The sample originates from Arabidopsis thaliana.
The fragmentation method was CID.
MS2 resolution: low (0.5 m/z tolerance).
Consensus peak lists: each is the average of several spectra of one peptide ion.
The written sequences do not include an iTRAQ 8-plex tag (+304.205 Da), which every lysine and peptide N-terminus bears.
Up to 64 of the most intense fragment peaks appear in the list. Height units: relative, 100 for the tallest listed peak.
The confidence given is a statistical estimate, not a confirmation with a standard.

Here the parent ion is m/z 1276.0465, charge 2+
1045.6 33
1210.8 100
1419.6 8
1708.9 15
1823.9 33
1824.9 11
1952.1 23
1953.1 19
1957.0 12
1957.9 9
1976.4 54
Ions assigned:
* 1045.6 = b10
* 1210.8 = b22++
* 1419.6 = y12
* 1952.1 = b18
* 1953.1 = b18 M+1
* 1957.0 = y19-H2O
* 1957.9 = y19-H2O M+1
Match: SGGAPGAGGESSTEEEDESHDEL
Posterior probability: 0.60